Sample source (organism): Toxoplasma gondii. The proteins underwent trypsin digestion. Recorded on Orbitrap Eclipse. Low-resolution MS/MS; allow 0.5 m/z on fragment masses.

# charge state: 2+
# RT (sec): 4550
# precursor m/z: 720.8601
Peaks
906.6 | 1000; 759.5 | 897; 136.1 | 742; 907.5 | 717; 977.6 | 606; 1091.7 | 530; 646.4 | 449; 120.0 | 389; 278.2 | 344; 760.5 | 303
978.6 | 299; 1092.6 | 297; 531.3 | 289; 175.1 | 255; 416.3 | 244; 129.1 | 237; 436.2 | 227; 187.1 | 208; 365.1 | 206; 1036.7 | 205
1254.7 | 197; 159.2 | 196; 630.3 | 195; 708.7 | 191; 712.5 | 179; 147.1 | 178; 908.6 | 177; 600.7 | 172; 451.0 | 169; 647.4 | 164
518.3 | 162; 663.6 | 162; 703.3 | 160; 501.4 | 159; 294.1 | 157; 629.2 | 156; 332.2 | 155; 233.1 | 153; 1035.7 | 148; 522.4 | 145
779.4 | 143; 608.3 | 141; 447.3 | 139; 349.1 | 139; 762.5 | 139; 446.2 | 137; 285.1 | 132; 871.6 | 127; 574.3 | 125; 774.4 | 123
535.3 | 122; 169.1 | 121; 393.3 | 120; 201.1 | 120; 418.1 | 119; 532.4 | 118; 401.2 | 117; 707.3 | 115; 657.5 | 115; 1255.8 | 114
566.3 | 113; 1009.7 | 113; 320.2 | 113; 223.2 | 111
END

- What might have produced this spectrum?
  VSYNAFLDDLQR 99%

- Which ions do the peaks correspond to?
  y1	175.1
y3	416.3
y4	531.3
y5	646.4
y6	759.5
y7	906.6
y8	977.6
y9	1091.7
y10	1254.7
b2	187.1
b5	535.3
b2-H2O	169.1
b3-H2O	332.2
b4-H2O	446.2
b4-NH3	447.3
b5-NH3	518.3
a2	159.2
immonium F	120.0
immonium Y	136.1
y4 M+1	532.4
y5 M+1	647.4
y6 M+1	760.5
y7 M+1	907.5
y8 M+1	978.6
y9 M+1	1092.6
y10 M+1	1255.8

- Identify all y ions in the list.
  y1, y3, y4, y5, y6, y7, y8, y9 and y10.